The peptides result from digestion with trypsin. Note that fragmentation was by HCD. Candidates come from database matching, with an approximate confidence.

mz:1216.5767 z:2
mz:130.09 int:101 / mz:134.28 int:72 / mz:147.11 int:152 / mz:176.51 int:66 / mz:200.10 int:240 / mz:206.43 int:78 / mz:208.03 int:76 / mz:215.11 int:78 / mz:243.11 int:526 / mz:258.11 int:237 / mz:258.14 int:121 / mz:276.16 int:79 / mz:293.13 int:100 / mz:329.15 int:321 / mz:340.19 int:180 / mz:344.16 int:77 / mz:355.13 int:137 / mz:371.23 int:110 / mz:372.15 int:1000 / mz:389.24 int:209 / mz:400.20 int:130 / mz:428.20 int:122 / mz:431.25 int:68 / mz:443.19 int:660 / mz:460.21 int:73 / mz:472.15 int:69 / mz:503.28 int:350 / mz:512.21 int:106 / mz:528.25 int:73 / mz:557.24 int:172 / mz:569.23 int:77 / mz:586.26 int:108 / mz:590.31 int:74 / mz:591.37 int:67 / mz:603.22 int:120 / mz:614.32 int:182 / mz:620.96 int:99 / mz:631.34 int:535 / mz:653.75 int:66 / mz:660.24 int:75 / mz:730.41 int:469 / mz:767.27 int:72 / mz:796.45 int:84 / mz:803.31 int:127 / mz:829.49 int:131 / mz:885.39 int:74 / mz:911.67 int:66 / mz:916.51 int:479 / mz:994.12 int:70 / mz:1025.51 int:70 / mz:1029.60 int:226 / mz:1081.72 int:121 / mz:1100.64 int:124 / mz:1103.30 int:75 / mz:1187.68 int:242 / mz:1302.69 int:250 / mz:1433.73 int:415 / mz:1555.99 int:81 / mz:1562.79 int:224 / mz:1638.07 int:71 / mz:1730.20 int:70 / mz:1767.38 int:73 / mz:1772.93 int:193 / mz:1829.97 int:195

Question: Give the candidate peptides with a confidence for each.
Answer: (carb)-AQEAC(cam)GPLEMDSALSVVQNLEK (confidence 0.99)

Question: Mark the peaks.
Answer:
- 130.09: y(1)-NH3
- 147.11: y(1)
- 215.11: a(2)
- 243.11: b(2)
- 258.11: internal QE
- 258.14: y(2)-H2O
- 276.16: y(2)
- 329.15: internal QEA
- 340.19: internal PLE
- 344.16: a(3)
- 355.13: b(3)-NH3
- 371.23: y(3)-H2O
- 372.15: b(3)
- 389.24: y(3)
- 428.20: internal C(cam)GPL
- 443.19: b(4)
- 503.28: y(4)
- 586.26: internal PLEMD
- 603.22: b(5)
- 614.32: y(5)-NH3
- 631.34: y(5)
- 660.24: b(6)
- 730.41: y(6)
- 829.49: y(7)
- 916.51: y(8)
- 1029.60: y(9)
- 1100.64: y(10)
- 1187.68: y(11)
- 1302.69: y(12)
- 1433.73: y(13)
- 1562.79: y(14)
- 1772.93: y(16)
- 1829.97: y(17)

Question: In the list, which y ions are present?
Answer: y1, y2, y3, y4, y5, y6, y7, y8, y9, y10, y11, y12, y13, y14, y16 and y17.

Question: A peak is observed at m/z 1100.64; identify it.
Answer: m/z 1100.64 represents y(10), namely the last 10 residues (ALSVVQNLEK), charge 1+.

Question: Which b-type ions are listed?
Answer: b2, b3, b4, b5 and b6.